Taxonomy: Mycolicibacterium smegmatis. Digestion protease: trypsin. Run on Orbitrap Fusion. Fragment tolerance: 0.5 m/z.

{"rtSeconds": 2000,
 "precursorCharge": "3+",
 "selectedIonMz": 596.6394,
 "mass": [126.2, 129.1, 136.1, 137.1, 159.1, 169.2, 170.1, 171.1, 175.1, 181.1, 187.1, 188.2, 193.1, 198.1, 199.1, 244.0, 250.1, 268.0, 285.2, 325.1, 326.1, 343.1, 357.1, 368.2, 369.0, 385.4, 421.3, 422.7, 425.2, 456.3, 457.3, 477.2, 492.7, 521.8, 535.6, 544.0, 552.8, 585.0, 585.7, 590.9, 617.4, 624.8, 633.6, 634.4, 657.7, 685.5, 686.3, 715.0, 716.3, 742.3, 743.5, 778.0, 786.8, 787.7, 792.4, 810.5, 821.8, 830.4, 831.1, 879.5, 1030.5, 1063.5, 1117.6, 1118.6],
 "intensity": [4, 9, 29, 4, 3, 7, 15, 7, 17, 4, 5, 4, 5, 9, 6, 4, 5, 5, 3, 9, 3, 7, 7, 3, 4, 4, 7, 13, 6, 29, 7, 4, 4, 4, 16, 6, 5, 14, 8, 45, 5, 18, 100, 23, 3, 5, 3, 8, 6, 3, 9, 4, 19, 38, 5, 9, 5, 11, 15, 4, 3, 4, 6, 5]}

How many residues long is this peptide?
16 amino acid residues.

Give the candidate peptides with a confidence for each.
QSSGYPVVERNDAPIR
Reliability: high

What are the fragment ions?
136.1 → imm Y
175.1 → y1+
198.1 → b2-H2O+
285.2 → b3-H2O+
368.2 → y3-NH3+
385.4 → y3+
421.3 → y7++
422.7 → y11+++
456.3 → y4+
457.3 → y4+ isotope
535.6 → y9++
585.0 → y10++
590.9 → parent-H2O+++
624.8 → y11-NH3++ or y11-H2O++
633.6 → y11++
685.5 → y6+
715.0 → y12++
743.5 → y13++
786.8 → y14++
830.4 → y15++

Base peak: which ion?
For m/z 633.6, the assignment is y11++: the last 11 residues (PVVERNDAPIR), charge 2+.